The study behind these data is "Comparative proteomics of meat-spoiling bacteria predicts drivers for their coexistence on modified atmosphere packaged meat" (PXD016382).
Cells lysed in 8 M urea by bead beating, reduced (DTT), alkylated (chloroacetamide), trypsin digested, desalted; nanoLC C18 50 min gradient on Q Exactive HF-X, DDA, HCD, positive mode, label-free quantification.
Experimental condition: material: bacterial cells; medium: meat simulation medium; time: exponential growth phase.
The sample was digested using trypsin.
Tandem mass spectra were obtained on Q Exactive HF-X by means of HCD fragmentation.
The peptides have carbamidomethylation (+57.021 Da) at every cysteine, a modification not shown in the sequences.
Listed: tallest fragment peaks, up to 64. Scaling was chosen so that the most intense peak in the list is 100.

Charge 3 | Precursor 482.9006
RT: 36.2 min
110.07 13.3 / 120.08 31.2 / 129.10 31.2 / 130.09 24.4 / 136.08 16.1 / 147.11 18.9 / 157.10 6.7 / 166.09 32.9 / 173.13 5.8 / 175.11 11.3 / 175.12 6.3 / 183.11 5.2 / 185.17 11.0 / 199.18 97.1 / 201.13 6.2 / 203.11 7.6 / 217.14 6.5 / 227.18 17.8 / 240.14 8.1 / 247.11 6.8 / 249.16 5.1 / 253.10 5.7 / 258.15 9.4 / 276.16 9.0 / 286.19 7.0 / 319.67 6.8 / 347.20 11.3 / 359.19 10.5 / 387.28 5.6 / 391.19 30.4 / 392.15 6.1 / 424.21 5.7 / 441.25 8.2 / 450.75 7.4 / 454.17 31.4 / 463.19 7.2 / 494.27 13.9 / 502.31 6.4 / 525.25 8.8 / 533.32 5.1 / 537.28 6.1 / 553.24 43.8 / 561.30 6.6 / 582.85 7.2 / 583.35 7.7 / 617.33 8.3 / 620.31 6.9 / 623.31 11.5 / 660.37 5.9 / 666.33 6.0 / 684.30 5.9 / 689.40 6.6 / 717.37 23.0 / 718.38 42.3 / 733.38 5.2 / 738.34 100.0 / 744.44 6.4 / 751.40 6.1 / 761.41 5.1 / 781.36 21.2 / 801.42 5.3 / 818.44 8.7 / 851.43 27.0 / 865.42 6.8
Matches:
1. NSHDVIPM(ox)ENFK - very high
Mods: oxidation on M8 | Theoretical neutral mass: 1445.6609 Da | Error: +13.2 ppm | Intensity explained: 34% | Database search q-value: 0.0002 | Measured neutral mass: 1445.680 Da | Order taken from the database: N1-S2, H3-D4, E9-F11
Annotated peaks:
110.07 13.3 H immonium / 120.08 31.2 F immonium / 129.10 31.2 y1-H2O+ / 130.09 24.4 y1-NH3+ / 136.08 16.1 ? / 147.11 18.9 y1+ / 157.10 6.7 ? / 166.09 32.9 ? / 173.13 5.8 ? / 175.11 11.3 ? / 175.12 6.3 ? / 183.11 5.2 ? / 185.17 11.0 ? / 199.18 97.1 ? / 201.13 6.2 ? / 203.11 7.6 ? / 217.14 6.5 ? / 227.18 17.8 ? / 240.14 8.1 ? / 247.11 6.8 ? / 249.16 5.1 ? / 253.10 5.7 ? / 258.15 9.4 ? / 276.16 9.0 ? / 286.19 7.0 ? / 319.67 6.8 ? / 347.20 11.3 ? / 359.19 10.5 y6-CH4SO++ / 387.28 5.6 ? / 391.19 30.4 y6++ / 392.15 6.1 ? / 424.21 5.7 ? / 441.25 8.2 ? / 450.75 7.4 ? / 454.17 31.4 b4+ / 463.19 7.2 ? / 494.27 13.9 ? / 502.31 6.4 ? / 525.25 8.8 a5+ / 533.32 5.1 ? / 537.28 6.1 y4+ / 553.24 43.8 b5+ / 561.30 6.6 ? / 582.85 7.2 ? / 583.35 7.7 ? / 617.33 8.3 ? / 620.31 6.9 y5-CH4SO+ / 623.31 11.5 y10++ / 660.37 5.9 ? / 666.33 6.0 b6+ / 684.30 5.9 y5+ / 689.40 6.6 ? / 717.37 23.0 y6-CH4SO+ / 718.38 42.3 ? / 733.38 5.2 ? / 738.34 100.0 ? / 744.44 6.4 ? / 751.40 6.1 ? / 761.41 5.1 ? / 781.36 21.2 y6+ / 801.42 5.3 ? / 818.44 8.7 ? / 851.43 27.0 ? / 865.42 6.8 ?